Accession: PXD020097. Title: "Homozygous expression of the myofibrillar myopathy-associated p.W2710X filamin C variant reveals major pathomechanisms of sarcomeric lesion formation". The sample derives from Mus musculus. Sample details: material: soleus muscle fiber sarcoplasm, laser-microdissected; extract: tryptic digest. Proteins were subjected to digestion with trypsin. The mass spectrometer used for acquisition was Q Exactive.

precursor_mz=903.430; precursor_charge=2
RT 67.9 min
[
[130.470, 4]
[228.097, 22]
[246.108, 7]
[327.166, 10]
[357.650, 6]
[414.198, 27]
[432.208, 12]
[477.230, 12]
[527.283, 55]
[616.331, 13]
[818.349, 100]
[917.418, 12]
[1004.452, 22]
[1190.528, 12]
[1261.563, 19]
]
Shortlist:
1. [+57.0215]-TSVSLAWSVPEDEGGSK, 75%
2. none of these, 25%
Neutral mass: 1804.845 Da
Peak identities:
- 228.097: b(2)-H2O
- 246.108: b(2)
- 327.166: b(3)-H2O
- 414.198: b(4)-H2O
- 432.208: b(4)
- 477.230: y(5)
- 527.283: b(5)-H2O
- 616.331: b(6)
- 818.349: y(8)
- 917.418: y(9)
- 1004.452: y(10)
- 1190.528: y(11)
- 1261.563: y(12)